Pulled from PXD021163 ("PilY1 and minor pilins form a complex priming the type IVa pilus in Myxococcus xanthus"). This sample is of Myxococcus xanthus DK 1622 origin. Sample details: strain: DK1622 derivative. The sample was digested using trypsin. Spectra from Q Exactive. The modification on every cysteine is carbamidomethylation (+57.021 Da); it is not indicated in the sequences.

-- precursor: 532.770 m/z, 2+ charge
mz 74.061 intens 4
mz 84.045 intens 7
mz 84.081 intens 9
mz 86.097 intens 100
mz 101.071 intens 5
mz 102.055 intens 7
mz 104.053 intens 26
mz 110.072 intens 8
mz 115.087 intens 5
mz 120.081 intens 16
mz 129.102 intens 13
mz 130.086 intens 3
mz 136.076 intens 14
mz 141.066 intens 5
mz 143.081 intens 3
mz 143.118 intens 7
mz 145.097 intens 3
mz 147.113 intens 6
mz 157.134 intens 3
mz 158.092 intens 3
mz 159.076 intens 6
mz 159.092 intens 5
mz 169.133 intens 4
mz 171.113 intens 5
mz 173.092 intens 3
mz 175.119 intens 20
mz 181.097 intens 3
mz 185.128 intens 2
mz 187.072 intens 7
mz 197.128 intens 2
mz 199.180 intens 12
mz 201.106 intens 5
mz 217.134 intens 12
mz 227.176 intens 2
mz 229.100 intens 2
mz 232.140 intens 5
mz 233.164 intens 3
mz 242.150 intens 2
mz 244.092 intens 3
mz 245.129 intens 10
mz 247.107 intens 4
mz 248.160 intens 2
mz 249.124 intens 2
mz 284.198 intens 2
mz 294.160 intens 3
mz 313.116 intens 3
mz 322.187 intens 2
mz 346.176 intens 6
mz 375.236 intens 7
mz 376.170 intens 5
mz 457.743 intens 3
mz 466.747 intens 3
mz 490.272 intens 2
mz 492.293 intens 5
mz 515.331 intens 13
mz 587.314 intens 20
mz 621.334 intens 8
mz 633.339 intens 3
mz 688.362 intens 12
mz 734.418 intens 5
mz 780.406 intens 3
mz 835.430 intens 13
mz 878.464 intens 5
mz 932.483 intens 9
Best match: ADGSIEFLGR
Certainty: more likely than not
Also possible: ADGSLEFLGR [less likely]
The sequence fits with Ile and with Leu.
Neutral mass: 1063.525 Da
Labelled peaks (top candidate): 175.119 [y1], 232.140 [y2], 492.293 [y4], 621.334 [y5], 734.418 [y6], 878.464 [y8], 187.072 [b2], 244.092 [b3], 158.092 [y1-NH3], 313.116 [b4-H2O], 159.076 [a2], 84.045 [Imm-E-H2O], 86.097 [Imm-L/I], 102.055 [Imm-E], 120.081 [Imm-F]